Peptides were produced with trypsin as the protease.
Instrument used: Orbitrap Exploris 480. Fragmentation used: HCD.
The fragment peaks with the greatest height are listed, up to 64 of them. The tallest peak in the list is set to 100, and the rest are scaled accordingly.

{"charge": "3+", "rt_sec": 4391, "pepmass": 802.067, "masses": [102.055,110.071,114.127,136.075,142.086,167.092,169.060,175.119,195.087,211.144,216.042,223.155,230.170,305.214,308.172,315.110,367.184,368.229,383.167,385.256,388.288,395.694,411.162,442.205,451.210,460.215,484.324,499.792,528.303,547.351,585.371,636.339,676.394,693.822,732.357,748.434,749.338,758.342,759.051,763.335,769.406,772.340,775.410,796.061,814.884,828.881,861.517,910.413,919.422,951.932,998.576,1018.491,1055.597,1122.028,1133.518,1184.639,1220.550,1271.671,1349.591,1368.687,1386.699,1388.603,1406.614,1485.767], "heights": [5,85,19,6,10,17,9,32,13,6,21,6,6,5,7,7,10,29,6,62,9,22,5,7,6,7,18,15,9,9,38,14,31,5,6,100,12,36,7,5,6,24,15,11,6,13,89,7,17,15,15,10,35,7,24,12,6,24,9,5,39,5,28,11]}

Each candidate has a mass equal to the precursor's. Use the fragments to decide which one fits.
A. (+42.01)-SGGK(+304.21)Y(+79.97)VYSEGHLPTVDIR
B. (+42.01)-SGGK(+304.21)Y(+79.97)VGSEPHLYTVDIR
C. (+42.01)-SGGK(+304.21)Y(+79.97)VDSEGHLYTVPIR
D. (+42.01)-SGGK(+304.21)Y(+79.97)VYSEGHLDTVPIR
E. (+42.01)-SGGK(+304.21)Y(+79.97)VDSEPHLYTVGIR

It is C, (+42.01)-SGGK(+304.21)Y(+79.97)VDSEGHLYTVPIR.

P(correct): 99%
Ions assigned:
ion	m/z
a1	102.055
imm H	110.071
imm Y	136.075
internal GH-28	167.092
b2-18	169.060
y1	175.119
internal GH	195.087
internal PI	211.144
imm Y(ph)	216.042
whole tag	305.214
internal GHL	308.172
y3-17	368.229
y3	385.256
internal SEGH	411.162
b5-18^2+	451.210
b5^2+	460.215
y4	484.324
y8^2+	499.792
y9^2+	528.303
internal GGK(+304.21)	547.351
y5	585.371
y11^2+	636.339
b4	676.394
y6	748.434
y17^3+	759.051
b11-18^2+	763.335
precursor-98^3+	769.406
b11^2+	772.340
internal K(+304.21)Y(+79.97)V	775.410
precursor-18^3+	796.061
b12^2+	828.881
y7	861.517
b13^2+	910.413
b5	919.422
b14-18^2+	951.932
y8	998.576
b6	1018.491
y9	1055.597
b7	1133.518
y10	1184.639
b8	1220.550
y11	1271.671
b9	1349.591
y12-18	1368.687
y12	1386.699
b10-18	1388.603
b10	1406.614
y13	1485.767